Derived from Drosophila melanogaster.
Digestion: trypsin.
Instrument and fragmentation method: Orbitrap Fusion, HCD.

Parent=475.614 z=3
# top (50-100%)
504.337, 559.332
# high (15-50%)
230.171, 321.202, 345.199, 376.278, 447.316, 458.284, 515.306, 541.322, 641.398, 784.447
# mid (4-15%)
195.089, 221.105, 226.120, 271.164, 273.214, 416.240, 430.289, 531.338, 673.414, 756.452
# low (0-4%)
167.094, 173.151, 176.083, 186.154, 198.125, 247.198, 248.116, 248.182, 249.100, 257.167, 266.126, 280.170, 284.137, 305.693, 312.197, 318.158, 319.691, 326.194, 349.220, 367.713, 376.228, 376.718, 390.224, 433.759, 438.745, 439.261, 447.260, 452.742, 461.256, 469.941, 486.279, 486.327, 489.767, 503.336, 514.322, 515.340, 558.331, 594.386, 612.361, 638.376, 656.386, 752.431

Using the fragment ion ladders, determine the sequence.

From precursor m/z 475.614 and charge 3+, the neutral mass comes to 1423.820 Da.

y series | from C-terminus | start H2O + H+ (19.018):
y1 376.278: +357.260 = K(+229.16)
y2 447.316: +71.038 = A
y3 504.337: +57.021 = G
y4 641.398: +137.061 = H
End of the y ladder to MH+: 783.43 = residues left unassigned

The b ladder begins at 1.007 (a proton) and is read from the N-terminus:
b1 345.199: +344.192 = D with the terminal +229.16
b2 458.284: +113.085 = L/I
b3 559.332: +101.048 = T
b4 656.386: +97.054 = P
b5 784.447: +128.061 = Q

Matched to (tmt)-DLTPQHGAK(tmt), 1423.819 Da calc. These steps cannot tell L from I.

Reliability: 0.99
Assigned peaks:
- y1 +K(tmt), 376.278
- y2 +A, 447.316
- y3 +G, 504.337
- y4 +H, 641.398
- y4^2, 321.202
- y6^2 +PQ, 433.759
- b1 +(tmt)-D, 345.199
- b2 +L, 458.284
- b3 +T, 559.332
- b4 +P, 656.386
- b5 +Q, 784.447
- b6^2 +H, 461.256
- b7^2 +G, 489.767
- y3-H2O, 486.327
- y5-NH3, 752.431
- y5-NH3^2, 376.718
- b3-H2O, 541.322
- b4-H2O, 638.376
- b6-NH3^2, 452.742
- a2, 430.289
- a3, 531.338
- a5, 756.452
- prec-NH3^3, 469.941
- internal HG-CO, 167.094
- internal HG, 195.089
- internal PQ-CO, 198.125
- internal PQ, 226.120
- internal QH, 266.126
- whole tag, 230.171